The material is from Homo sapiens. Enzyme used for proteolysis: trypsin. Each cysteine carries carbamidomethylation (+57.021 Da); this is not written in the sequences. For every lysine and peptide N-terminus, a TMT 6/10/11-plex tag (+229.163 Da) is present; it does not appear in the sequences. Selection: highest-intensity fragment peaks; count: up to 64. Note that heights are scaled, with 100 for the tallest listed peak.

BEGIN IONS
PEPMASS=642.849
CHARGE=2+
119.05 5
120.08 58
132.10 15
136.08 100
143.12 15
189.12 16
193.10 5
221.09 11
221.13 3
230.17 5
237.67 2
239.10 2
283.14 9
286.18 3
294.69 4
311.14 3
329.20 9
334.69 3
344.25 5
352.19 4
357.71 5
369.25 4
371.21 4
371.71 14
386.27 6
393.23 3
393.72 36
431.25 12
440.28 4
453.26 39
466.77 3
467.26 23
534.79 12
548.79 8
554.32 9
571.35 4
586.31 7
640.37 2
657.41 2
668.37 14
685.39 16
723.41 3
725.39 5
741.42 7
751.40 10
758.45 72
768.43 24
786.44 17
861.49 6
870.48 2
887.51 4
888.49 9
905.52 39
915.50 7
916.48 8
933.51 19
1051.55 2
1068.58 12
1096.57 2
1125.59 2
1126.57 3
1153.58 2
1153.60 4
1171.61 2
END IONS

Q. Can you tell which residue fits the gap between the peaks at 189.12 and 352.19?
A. Peak-to-peak difference 163.07; matches tyrosine (Y), residue mass 163.06.

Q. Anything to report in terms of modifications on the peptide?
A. No, nothing to report.

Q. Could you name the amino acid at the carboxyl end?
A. Leucine or isoleucine, i.e. L/I.

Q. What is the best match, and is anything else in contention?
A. RANNTFYGL
Chance of being right: 0.99

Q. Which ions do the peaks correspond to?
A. y1 132.10 | y2 189.12 | y3 352.19 | b1 386.27 | b3 571.35 | b4 685.39 | b5 786.44 | b5^2 393.72 | b6 933.51 | b6^2 467.26 | b7 1096.57 | b7^2 548.79 | b8 1153.60 | b2-NH3 440.28 | b3-NH3 554.32 | b4-NH3 668.37 | b4-NH3^2 334.69 | b5-H2O 768.43 | b6-H2O 915.50 | b6-NH3 916.48 | a5 758.45 | a6 905.52 | a7 1068.58 | a8 1125.59 | int YG-CO 193.10 | int YG 221.09 | int FY-CO 283.14 | int FY 311.14 | Imm-F 120.08 | Imm-Y 136.08 | whole tag 230.17

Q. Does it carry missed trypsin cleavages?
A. The chain stayed uncut after R1, which makes 1.

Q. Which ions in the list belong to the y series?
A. y1, y2 and y3.